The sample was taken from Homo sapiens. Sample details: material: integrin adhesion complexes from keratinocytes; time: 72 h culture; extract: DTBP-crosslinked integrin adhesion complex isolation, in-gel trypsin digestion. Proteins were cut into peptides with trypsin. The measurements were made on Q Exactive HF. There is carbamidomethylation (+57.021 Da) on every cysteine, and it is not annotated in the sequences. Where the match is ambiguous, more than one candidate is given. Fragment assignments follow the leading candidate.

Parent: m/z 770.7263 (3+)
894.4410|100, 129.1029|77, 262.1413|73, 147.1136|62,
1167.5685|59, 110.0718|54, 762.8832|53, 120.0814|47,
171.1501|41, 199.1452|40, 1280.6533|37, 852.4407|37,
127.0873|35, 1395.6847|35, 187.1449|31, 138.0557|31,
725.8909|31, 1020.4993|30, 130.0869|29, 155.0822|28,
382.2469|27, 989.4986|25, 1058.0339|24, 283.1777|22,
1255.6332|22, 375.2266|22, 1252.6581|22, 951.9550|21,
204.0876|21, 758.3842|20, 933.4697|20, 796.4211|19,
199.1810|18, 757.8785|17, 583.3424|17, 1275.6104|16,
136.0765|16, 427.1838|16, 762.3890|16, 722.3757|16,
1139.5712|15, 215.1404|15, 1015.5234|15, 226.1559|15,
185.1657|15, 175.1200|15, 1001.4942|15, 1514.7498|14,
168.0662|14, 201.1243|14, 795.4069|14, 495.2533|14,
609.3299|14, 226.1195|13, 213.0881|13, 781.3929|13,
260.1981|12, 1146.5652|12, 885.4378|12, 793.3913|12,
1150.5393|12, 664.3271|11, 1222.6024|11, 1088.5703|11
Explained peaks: {"y1": 147.1136, "y2": 260.1981, "y4": 583.3424, "y7": 852.4407, "y8": 989.4986, "y8++": 495.2533, "y9": 1088.5703, "y13": 1514.7498, "y13++": 757.8785, "y14++": 793.3913, "b2": 155.0822, "b3": 283.1777, "b4": 382.2469, "b8": 796.4211, "b12": 1222.6024, "b15++": 758.3842, "y1-H2O": 129.1029, "y1-NH3": 130.0869, "a2": 127.0873, "internal PDVD": 427.1838, "Imm-H": 110.0718}
Proposed peptide: GPKVDIDAPDVDVHGPDWHLK, almost certain, 99%
Modified residues: none
Formula: C104H156N28O32
Monoisotopic mass: 2309.1440 Da
Bond coverage: 12 of 20
Observed mass: 2309.157 Da